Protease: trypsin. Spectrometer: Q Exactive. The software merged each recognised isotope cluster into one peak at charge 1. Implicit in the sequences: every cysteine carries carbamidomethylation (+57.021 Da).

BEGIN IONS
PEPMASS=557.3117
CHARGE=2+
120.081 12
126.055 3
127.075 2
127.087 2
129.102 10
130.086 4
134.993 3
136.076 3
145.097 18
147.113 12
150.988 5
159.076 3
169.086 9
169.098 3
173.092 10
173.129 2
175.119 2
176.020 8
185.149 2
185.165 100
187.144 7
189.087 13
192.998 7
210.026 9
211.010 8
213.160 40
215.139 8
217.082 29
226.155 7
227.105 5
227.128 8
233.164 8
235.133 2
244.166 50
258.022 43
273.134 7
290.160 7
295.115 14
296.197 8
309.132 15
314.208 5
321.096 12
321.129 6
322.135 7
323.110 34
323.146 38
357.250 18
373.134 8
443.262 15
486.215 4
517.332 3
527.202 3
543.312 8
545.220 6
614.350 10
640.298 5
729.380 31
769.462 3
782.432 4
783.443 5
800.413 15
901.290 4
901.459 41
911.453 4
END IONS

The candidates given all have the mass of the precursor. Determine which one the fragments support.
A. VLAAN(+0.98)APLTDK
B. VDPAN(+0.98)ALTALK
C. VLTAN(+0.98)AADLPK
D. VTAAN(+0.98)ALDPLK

Candidate C.

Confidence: 0.99
Peak identities: a2 at 185.165, y2 at 244.166, y9 at 901.459, b2 at 213.160, y7 at 729.380, TA-CO internal at 145.097, y3 at 357.250, y8 at 800.413, y1 at 147.113, TA internal at 173.092, y1-H2O at 129.102, y6 at 614.350, b3-H2O at 296.197, LT internal at 215.139, y5 at 543.312, N(+0.98)AAD internal at 373.134, y2-H2O at 226.155, LT-CO internal at 187.144, b3 at 314.208, y1-NH3 at 130.086